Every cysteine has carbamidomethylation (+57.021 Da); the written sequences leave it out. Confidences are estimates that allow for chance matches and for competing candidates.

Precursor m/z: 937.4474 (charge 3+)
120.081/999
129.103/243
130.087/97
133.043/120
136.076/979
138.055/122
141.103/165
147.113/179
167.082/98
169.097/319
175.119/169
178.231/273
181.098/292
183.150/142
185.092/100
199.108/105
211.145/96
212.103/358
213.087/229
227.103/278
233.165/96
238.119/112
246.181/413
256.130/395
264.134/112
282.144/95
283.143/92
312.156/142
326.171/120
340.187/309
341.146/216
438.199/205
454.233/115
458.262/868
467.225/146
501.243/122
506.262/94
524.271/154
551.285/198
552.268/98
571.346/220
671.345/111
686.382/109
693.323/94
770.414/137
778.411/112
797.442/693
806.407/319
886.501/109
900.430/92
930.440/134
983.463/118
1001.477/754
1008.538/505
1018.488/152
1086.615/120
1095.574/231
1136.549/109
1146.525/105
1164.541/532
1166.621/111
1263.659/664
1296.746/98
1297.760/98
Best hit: no confident match
Precursor neutral mass: 2809.320 Da

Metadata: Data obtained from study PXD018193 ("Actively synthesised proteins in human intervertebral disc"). Source species: Homo sapiens. Recorded for this sample: material: nucleus pulposus; clinical group: adolescent idiopathic scoliosis (young, non-degenerated); treatment: ex vivo explant culture with heavy arginine and lysine in hypoxia (1% oxygen); time: 7 days; medium: arginine- and lysine-free alpha-MEM with 10% dialysed FBS, Arg6 and Lys4. The peptides come from proteins digested with trypsin. Acquired on Orbitrap Fusion Lumos with HCD.